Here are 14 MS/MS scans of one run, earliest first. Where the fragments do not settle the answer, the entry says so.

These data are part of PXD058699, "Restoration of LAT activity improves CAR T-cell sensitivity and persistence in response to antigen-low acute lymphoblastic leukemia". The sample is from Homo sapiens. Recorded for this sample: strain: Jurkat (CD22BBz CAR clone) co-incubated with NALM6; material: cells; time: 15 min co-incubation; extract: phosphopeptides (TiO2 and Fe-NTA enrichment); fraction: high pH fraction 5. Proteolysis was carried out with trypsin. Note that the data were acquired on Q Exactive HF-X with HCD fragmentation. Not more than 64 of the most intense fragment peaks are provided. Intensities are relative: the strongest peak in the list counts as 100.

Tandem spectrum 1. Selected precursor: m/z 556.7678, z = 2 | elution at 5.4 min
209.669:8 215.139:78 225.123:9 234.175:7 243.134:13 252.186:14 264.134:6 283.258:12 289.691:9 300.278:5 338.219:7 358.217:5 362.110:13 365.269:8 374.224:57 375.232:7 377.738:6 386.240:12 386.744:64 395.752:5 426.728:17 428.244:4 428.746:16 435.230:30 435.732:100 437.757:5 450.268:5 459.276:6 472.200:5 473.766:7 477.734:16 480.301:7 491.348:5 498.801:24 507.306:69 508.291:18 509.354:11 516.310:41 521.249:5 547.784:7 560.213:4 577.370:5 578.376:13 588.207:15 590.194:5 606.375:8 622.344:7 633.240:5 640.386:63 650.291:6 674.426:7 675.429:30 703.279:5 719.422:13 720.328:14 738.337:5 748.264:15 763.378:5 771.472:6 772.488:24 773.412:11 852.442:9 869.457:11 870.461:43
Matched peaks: 252.186 y(2), 365.269 y(3), 480.301 y(4), 477.734 y(8)²⁺, 521.249 y(9)²⁺, 633.240 b(6), 748.264 b(7), 234.175 y(2)-H2O, 719.422 y(7)-H3PO4, 428.746 y(8)-H3PO4²⁺, 650.291 b(7)-H3PO4, 763.378 b(8)-H3PO4
Peptide: ASHS[Phospho]AVDITK[Label:2H(4)] [fairly confident, 90%]
Intensity explained: 11%
Organism: Homo sapiens
Observed mass: 1111.521 Da
Order not shown by the fragments: H3-V6, T9-K10

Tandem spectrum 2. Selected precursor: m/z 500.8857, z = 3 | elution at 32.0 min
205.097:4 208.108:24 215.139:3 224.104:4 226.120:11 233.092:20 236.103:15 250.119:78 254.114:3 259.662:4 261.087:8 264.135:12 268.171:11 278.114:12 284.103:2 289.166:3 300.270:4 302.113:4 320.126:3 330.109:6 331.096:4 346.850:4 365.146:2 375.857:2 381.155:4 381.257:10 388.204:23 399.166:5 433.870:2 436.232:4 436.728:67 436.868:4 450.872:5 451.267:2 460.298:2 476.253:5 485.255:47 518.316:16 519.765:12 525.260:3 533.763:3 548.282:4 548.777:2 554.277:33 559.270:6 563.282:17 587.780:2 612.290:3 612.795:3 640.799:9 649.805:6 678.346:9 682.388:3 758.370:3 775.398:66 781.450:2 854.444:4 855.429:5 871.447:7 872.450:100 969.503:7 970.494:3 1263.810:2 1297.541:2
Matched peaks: 268.171 y(2), 381.257 y(3), 518.316 y(4), 259.662 y(4)²⁺, 678.346 y(5), 775.398 y(6), 388.204 y(6)²⁺, 872.450 y(7), 436.728 y(7)²⁺, 969.503 y(8), 485.255 y(8)²⁺, 278.114 b(2), 365.146 b(3), 758.370 y(6)-NH3, 854.444 y(7)-H2O, 855.429 y(7)-NH3, 476.253 y(8)-H2O²⁺, 519.765 y(9)-H3PO4²⁺, 563.282 y(10)-H3PO4²⁺, 261.087 b(2)-NH3, 250.119 a(2)
Peptide: NYSS[Phospho]PPPC[Carbamidomethyl]HLSR[Label:13C(6)] [confident, 99%]
Intensity explained: 67%
Organism: Homo sapiens
Observed mass: 1499.635 Da
Order not shown by the fragments: N1-Y2, S11-R12

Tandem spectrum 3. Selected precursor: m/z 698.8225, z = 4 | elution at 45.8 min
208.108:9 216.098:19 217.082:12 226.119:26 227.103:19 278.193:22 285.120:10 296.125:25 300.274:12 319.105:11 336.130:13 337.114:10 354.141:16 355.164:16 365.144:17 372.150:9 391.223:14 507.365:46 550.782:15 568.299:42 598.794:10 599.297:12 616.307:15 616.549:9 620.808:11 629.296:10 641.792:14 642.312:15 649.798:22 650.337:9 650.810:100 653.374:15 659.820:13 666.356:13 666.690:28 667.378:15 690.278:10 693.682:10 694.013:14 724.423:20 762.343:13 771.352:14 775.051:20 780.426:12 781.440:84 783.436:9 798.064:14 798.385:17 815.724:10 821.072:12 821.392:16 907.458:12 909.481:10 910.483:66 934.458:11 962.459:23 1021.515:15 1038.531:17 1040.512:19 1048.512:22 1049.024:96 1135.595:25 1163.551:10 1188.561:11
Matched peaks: 507.365 y(4), 724.423 y(6), 781.440 y(7), 391.223 y(7)²⁺, 910.483 y(8), 1038.531 y(9), 1135.595 y(10), 568.299 y(10)²⁺, 907.458 y(16)²⁺, 1049.024 y(18)²⁺, 775.051 y(20)³⁺, 216.098 b(3), 1021.515 y(9)-NH3, 1040.512 y(18)-NH3²⁺, 285.120 b(4)-H2O, 372.150 b(5)-H3PO4, 226.119 internal PQ, 227.103 internal PE, 355.164 internal PQE
Peptide: AGSSS[Phospho]PEPWAR[Label:13C(6)]PSC[Carbamidomethyl]TPQEGGC[Carbamidomethyl]PR[Label:13C(6)]PK[Label:2H(4)] [tentative, 60%]; else AGSS[Phospho]SPEPWAR[Label:13C(6)]PSC[Carbamidomethyl]TPQEGGC[Carbamidomethyl]PR[Label:13C(6)]PK[Label:2H(4)] [doubtful, 25%]; else something else [doubtful, 15%]
Too few site-determining ions to place the modification firmly.
Organism: Homo sapiens
Observed mass: 2791.261 Da

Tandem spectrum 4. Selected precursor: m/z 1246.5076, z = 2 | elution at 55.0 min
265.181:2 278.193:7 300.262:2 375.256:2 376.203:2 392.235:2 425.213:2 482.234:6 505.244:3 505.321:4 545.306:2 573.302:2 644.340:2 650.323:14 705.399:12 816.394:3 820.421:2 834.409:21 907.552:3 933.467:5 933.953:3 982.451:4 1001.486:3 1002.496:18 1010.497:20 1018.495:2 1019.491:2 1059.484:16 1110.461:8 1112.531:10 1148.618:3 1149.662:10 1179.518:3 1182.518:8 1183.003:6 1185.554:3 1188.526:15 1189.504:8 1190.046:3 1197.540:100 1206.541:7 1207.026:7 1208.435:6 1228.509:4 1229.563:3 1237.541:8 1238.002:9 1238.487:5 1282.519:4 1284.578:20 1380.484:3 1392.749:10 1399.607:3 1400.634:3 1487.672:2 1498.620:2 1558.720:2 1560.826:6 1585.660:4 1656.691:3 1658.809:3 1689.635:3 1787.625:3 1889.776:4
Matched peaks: 278.193 y(2), 392.235 y(3), 505.321 y(4), 705.399 y(6), 820.421 y(7), 1112.531 y(9), 1284.578 y(11), 1399.607 y(12), 1889.776 y(17), 1208.435 b(11), 1380.484 b(13), 1787.625 b(16), 376.203 b(4)-H3PO4, 505.244 b(5)-H3PO4, 1110.461 b(11)-H3PO4, 1689.635 b(16)-H3PO4, 1238.002 precursor-NH3²⁺
Peptide: GR[Label:13C(6)]SS[Phospho]ESSC[Carbamidomethyl]GVDGDYEDAELNPR[Label:13C(6)] [tentative, 45%]; else GR[Label:13C(6)]S[Phospho]SESSC[Carbamidomethyl]GVDGDYEDAELNPR[Label:13C(6)] [doubtful, 35%]; else GR[Label:13C(6)]SSESS[Phospho]C[Carbamidomethyl]GVDGDYEDAELNPR[Label:13C(6)] [doubtful, 5%]; else GR[Label:13C(6)]SSES[Phospho]SC[Carbamidomethyl]GVDGDYEDAELNPR[Label:13C(6)] [doubtful, 5%]
Too few site-determining ions to place the modification firmly.
Organism: Homo sapiens
Observed mass: 2491.001 Da

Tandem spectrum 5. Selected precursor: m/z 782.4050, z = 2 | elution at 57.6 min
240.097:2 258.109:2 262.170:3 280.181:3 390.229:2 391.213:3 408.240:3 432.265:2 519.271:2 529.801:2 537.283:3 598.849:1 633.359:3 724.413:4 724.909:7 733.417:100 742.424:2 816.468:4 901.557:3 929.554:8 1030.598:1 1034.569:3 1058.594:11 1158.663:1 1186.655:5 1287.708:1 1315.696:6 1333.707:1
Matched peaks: 280.181 y(2), 408.240 y(3), 537.283 y(4), 1034.569 y(9), 598.849 y(10)²⁺, 262.170 y(2)-H2O, 390.229 y(3)-H2O, 391.213 y(3)-NH3, 519.271 y(4)-H2O, 633.359 y(11)-H3PO4²⁺, 432.265 b(4)-H3PO4, 816.468 b(8)-H3PO4, 929.554 b(9)-H3PO4, 1058.594 b(10)-H3PO4, 529.801 b(10)-H3PO4²⁺, 1186.655 b(11)-H3PO4, 1315.696 b(12)-H3PO4, 733.417 precursor-H3PO4²⁺, 240.097 internal EQ-H2O, 258.109 internal EQ
Peptide: SLS[Phospho]R[Label:13C(6)]PSSLIEQEK[Label:2H(4)] [fairly confident, 90%]; else S[Phospho]LSR[Label:13C(6)]PSSLIEQEK[Label:2H(4)] [doubtful, 10%]
Too few site-determining ions to place the modification firmly.
Intensity explained: 89%
Organism: Homo sapiens
Observed mass: 1562.795 Da
Order not shown by the fragments: S1-S3, P5-I9, E12-K13

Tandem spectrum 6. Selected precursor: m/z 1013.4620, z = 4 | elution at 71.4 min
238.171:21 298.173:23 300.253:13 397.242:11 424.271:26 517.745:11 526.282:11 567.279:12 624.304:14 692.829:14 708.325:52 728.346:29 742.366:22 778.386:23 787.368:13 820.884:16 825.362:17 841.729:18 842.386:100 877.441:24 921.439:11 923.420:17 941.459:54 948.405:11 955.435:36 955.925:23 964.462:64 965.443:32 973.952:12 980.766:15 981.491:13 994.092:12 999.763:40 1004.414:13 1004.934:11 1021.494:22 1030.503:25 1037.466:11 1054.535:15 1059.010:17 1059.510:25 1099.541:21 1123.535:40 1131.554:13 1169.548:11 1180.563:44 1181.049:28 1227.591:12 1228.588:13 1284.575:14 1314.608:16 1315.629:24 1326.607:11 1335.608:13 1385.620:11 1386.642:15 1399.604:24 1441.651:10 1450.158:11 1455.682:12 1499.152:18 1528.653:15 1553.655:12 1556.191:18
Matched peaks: 298.173 y(2), 397.242 y(3), 526.282 y(4), 728.346 y(6), 842.386 y(7), 941.459 y(8), 1054.535 y(9), 1169.548 y(10), 1284.575 y(11), 1399.604 y(12), 1528.653 y(13), 708.325 b(5), 517.745 b(9)²⁺, 567.279 b(10)²⁺, 624.304 b(11)²⁺, 692.829 b(12)²⁺, 742.366 b(13)²⁺, 973.952 b(18)²⁺, 1030.503 b(19)²⁺, 1059.010 b(20)²⁺, 1123.535 b(21)²⁺, 1180.563 b(22)²⁺, 787.368 b(22)³⁺, 841.729 b(23)³⁺, 1326.607 b(24)²⁺, 1441.651 b(26)²⁺, 1499.152 b(27)²⁺, 999.763 b(27)³⁺, 1037.466 b(28)³⁺, 778.386 y(7)-CH4SO, 825.362 y(7)-NH3, 820.884 b(15)-NH3²⁺, 921.439 b(17)-H2O²⁺, 965.443 b(18)-NH3²⁺, 1021.494 b(19)-H2O²⁺, 1131.554 b(22)-H3PO4²⁺, 1450.158 b(27)-H3PO4²⁺, 1059.510 b(20)²⁺ iso1
Peptide: R[Label:13C(6)]R[Label:13C(6)]TS[Phospho]DPSAAVNHVSSTTSLGENYEDDDLVNSDEVM[Oxidation]K[Label:2H(4)] [tentative, 55%]; else R[Label:13C(6)]R[Label:13C(6)]T[Phospho]SDPSAAVNHVSSTTSLGENYEDDDLVNSDEVM[Oxidation]K[Label:2H(4)] [doubtful, 35%]; else R[Label:13C(6)]R[Label:13C(6)]TSDPS[Phospho]AAVNHVSSTTSLGENYEDDDLVNSDEVM[Oxidation]K[Label:2H(4)] [doubtful, 5%]
Too few site-determining ions to place the modification firmly.
Organism: Homo sapiens
Observed mass: 4049.819 Da

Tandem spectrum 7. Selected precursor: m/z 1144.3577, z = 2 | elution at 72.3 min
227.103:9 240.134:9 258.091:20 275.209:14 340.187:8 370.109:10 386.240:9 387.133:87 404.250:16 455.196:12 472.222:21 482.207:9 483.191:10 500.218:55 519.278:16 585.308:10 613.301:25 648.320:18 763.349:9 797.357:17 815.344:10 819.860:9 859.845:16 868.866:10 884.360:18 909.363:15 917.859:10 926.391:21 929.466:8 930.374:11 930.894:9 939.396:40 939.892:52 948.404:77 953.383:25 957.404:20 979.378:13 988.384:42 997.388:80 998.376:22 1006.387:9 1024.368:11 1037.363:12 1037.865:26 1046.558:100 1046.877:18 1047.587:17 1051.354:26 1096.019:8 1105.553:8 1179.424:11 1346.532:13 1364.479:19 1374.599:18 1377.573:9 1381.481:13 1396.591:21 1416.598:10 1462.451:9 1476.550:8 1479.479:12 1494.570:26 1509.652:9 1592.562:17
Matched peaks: 275.209 y(2), 404.250 y(3), 519.278 y(4), 648.320 y(5), 763.349 y(6), 258.091 b(2), 387.133 b(3), 500.218 b(4), 613.301 b(5), 1024.368 b(8), 386.240 y(3)-H2O, 482.207 b(4)-H2O, 797.357 b(7)-H3PO4, 926.391 b(8)-H3PO4, 472.222 a(4), 585.308 a(5), 340.187 internal PEI
Peptide: C[Carbamidomethyl]PEILS[Phospho]DES[Phospho]S[Phospho]S[Phospho]DEDEKK [fairly confident, 95%]
Intensity explained: 28%
Organism: Homo sapiens
Observed mass: 2286.701 Da
Order not shown by the fragments: C1-P2, S6-E8

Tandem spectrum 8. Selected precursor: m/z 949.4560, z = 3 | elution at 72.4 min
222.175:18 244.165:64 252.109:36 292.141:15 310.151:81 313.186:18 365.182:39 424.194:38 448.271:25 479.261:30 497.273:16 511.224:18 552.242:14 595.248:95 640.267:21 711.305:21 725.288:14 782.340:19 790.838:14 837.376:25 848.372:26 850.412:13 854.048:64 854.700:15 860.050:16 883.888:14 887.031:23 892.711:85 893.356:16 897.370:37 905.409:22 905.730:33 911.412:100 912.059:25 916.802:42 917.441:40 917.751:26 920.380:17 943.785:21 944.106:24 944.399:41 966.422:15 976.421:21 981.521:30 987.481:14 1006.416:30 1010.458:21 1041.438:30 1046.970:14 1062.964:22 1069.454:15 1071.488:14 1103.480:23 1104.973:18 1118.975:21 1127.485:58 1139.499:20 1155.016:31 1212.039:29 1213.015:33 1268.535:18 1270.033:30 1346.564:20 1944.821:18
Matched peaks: no assignments
Peptide: no peptide assigned
Observed mass: 2845.346 Da

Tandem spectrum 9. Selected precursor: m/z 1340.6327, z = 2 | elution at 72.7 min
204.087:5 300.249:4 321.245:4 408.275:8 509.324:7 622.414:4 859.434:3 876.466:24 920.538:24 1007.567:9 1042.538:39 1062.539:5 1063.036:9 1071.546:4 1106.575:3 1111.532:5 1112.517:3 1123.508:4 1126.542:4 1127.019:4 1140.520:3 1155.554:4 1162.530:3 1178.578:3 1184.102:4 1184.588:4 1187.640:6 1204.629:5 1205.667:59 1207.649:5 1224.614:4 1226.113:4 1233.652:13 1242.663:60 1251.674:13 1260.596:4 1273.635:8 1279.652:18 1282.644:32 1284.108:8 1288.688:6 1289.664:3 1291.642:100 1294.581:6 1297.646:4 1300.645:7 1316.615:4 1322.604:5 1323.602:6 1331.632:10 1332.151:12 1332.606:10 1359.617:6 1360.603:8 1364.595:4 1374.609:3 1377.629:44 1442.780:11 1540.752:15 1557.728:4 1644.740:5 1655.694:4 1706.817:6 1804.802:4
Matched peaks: 321.245 y(3), 408.275 y(4), 509.324 y(5), 622.414 y(6), 920.538 y(9), 1007.567 y(10), 1205.667 y(12), 1540.752 y(15), 1804.802 y(17), 1111.532 y(21)²⁺, 876.466 b(9), 1140.520 b(11), 1294.581 b(13), 1442.780 y(15)-H3PO4, 1706.817 y(17)-H3PO4, 1062.539 y(21)-H3PO4²⁺, 1184.102 y(24)-H3PO4²⁺, 859.434 b(9)-NH3, 1042.538 b(11)-H3PO4, 1377.629 b(14)-H3PO4, 1655.694 b(16)-H2O, 1112.517 a(11), 1291.642 precursor-H3PO4²⁺, 1331.632 precursor-H2O²⁺, 1063.036 y(21)-H3PO4²⁺ iso1
Peptide: NTGVSPASR[Label:13C(6)]PS[Phospho]PGT[Phospho]PTSPSNLTSGLK[Label:2H(4)] [fairly confident, 90%]
Intensity explained: 57%
Organism: Homo sapiens
Observed mass: 2679.251 Da
Order not shown by the fragments: N1-S5, P6-R9, P10-S11, P12-G13, P15-T16, P18-N20, G24-K26

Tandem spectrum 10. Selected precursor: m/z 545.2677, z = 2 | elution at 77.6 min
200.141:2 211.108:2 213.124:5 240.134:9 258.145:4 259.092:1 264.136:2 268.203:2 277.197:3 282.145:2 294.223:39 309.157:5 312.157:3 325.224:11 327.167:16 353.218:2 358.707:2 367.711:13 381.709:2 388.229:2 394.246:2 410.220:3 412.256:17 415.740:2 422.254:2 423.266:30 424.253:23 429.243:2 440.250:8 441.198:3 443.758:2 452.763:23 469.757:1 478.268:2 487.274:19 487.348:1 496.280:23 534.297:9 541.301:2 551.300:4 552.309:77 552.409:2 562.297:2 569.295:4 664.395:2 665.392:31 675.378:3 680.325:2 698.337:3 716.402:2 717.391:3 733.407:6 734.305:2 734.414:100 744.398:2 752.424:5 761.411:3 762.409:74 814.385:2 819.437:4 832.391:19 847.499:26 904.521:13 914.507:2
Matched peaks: 294.223 y(2), 423.266 y(3), 552.309 y(4), 665.392 y(5), 832.391 y(6), 258.145 b(3), 277.197 y(2)-NH3, 534.297 y(4)-H2O, 734.414 y(6)-H3PO4, 814.385 y(6)-H2O, 367.711 y(6)-H3PO4²⁺, 847.499 y(7)-H3PO4, 424.253 y(7)-H3PO4²⁺, 904.521 y(8)-H3PO4, 452.763 y(8)-H3PO4²⁺, 240.134 b(3)-H2O, 327.167 b(4)-H3PO4, 440.250 b(5)-H3PO4, 569.295 b(6)-H3PO4, 698.337 b(7)-H3PO4, 496.280 precursor-H3PO4²⁺, 259.092 internal EE
Peptide: SGLS[Phospho]LEELR[Label:13C(6)] [confident, 99%]
Intensity explained: 69%
Organism: Homo sapiens
Observed mass: 1088.521 Da
Order not shown by the fragments: S1-L3, L8-R9

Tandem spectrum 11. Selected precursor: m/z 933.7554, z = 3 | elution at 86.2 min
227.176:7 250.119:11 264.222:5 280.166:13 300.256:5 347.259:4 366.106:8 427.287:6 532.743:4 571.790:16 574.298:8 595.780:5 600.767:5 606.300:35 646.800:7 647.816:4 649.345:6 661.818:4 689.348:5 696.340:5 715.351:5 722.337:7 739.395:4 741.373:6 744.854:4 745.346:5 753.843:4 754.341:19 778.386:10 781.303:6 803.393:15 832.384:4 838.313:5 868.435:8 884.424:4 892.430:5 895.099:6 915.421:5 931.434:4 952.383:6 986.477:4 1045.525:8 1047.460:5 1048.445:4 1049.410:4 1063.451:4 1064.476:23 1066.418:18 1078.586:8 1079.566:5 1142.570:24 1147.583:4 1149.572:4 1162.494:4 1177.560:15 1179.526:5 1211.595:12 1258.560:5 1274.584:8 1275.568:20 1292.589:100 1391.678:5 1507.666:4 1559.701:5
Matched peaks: 264.222 y(2), 427.287 y(3), 689.348 y(5), 803.393 y(6), 1045.525 y(8), 1142.570 y(9), 571.790 y(9)²⁺, 1507.666 y(12), 754.341 y(12)²⁺, 227.176 b(2), 649.345 b(6), 778.386 b(7), 892.430 b(8), 1064.476 b(10), 532.743 b(10)²⁺, 1177.560 b(11), 1292.589 b(12), 646.800 b(12)²⁺, 739.395 y(6)-CH4SO, 868.435 y(7)-CH4SO, 1211.595 y(10)-H3PO4, 606.300 y(10)-H3PO4²⁺, 722.337 y(12)-CH4SO²⁺, 931.434 b(9)-H2O, 1047.460 b(10)-NH3, 1274.584 b(12)-H2O, 1275.568 b(12)-NH3, 1559.701 b(15)-H3PO4, 1149.572 a(11), 366.106 internal PTS[Phospho]
Peptide: LLNGNHENGDLDPTS[Phospho]PLENM[Oxidation]DYIK[Label:2H(4)] [confident, 98%]
Intensity explained: 67%
Organism: Homo sapiens
Observed mass: 2798.244 Da
Order not shown by the fragments: N3-H6, G9-D10, P13-S15, L17-E18, M20-D21, I23-K24

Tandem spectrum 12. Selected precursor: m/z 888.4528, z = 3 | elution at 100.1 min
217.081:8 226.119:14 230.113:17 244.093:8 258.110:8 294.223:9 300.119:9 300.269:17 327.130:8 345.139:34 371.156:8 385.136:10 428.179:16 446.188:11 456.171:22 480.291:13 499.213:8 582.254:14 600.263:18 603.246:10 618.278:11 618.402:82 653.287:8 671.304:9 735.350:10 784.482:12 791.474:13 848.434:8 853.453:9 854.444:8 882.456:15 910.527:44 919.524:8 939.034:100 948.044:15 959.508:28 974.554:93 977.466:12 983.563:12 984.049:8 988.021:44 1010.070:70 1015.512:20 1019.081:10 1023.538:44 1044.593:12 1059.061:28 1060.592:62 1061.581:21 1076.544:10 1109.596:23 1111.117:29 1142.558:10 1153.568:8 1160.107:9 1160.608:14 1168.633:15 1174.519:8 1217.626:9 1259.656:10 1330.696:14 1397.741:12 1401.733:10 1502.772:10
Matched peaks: 294.223 y(2), 618.402 y(6), 882.456 y(8), 1142.558 y(10), 854.444 y(14)²⁺, 959.508 y(16)²⁺, 988.021 y(17)²⁺, 1023.538 y(18)²⁺, 1059.061 y(19)²⁺, 1109.596 y(20)²⁺, 1160.107 y(21)²⁺, 1217.626 y(22)²⁺, 230.113 b(3), 345.139 b(4), 446.188 b(5), 618.278 b(7), 784.482 y(8)-H3PO4, 1044.593 y(10)-H3PO4, 910.527 y(16)-H3PO4²⁺, 939.034 y(17)-H3PO4²⁺, 974.554 y(18)-H3PO4²⁺, 1010.070 y(19)-H3PO4²⁺, 1060.592 y(20)-H3PO4²⁺, 1111.117 y(21)-H3PO4²⁺, 1168.633 y(22)-H3PO4²⁺, 327.130 b(4)-H2O, 428.179 b(5)-H2O, 600.263 b(7)-H2O, 671.304 b(8)-H2O, 217.081 internal DT, 226.119 internal AGP, 244.093 internal GAD, 1160.608 y(21)²⁺ iso1
Peptide: TGADTTAAGPLFQQR[Label:13C(6)]PYPS[Phospho]PGAVLR[Label:13C(6)] [confident, 99%]
Intensity explained: 72%
Organism: Homo sapiens
Observed mass: 2662.337 Da
Order not shown by the fragments: T1-A3, P10-L11, F12-R15, P16-Y17, P18-S19, P20-V23, L24-R25

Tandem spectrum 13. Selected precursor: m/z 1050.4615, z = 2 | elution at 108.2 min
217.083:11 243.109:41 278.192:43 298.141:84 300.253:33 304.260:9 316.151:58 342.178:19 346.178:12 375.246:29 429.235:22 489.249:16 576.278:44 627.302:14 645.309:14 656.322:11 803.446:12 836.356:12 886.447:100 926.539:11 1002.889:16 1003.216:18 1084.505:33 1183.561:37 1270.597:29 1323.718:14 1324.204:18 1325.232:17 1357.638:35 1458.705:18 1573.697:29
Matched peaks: 243.109 y(2), 342.178 y(3), 489.249 y(4), 576.278 y(5), 886.447 y(8), 836.356 y(15)²⁺, 316.151 b(3), 429.235 b(4), 645.309 b(6), 1084.505 y(10)-H3PO4, 1183.561 y(11)-H3PO4, 1270.597 y(12)-H3PO4, 1357.638 y(13)-H3PO4, 1458.705 y(14)-H3PO4, 1573.697 y(15)-H3PO4, 298.141 b(3)-H2O, 627.302 b(6)-H2O, 217.083 internal DT
Peptide: DSLLDTSSVS[Phospho]EPNVSFVSH [fairly confident, 90%]; else DSLLDTSS[Phospho]VSEPNVSFVSH [doubtful, 10%]
Too few site-determining ions to place the modification firmly.
Intensity explained: 72%
Organism: Homo sapiens
Observed mass: 2098.908 Da
Order not shown by the fragments: D1-L3, D5-T6, S7-E11, P12-V14, S18-H19

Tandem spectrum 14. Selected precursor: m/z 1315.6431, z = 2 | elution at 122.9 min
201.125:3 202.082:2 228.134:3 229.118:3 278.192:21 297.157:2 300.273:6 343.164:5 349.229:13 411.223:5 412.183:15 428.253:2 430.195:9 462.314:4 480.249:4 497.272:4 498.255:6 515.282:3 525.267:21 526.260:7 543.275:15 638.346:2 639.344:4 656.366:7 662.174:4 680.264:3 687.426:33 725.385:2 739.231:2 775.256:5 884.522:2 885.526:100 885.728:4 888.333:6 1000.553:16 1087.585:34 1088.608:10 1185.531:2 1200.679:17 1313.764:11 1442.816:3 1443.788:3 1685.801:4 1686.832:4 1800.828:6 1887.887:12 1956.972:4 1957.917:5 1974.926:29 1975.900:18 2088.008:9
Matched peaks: 278.192 y(2), 349.229 y(3), 462.314 y(4), 687.426 y(7), 885.526 y(9), 1000.553 y(10), 1087.585 y(11), 1200.679 y(12), 1313.764 y(13), 1442.816 y(14), 1887.887 y(17), 1974.926 y(18), 2088.008 y(19), 229.118 b(2), 343.164 b(3), 430.195 b(4), 543.275 b(5), 656.366 b(6), 1957.917 y(18)-NH3, 412.183 b(4)-H2O, 525.267 b(5)-H2O, 526.260 b(5)-NH3, 638.346 b(6)-H2O, 639.344 b(6)-NH3, 725.385 b(7)-H2O, 201.125 a(2), 515.282 a(5), 202.082 internal NS, 228.134 internal LN, 428.253 internal LNSL
Peptide: DLNSLISSDY[Phospho]ELLSDPTPGALAPR[Label:13C(6)] [confident, 98%]
Intensity explained: 80%
Organism: Homo sapiens
Observed mass: 2629.272 Da
Order not shown by the fragments: D1-L2, S8-Y10, P16-T17, P18-A20, P23-R24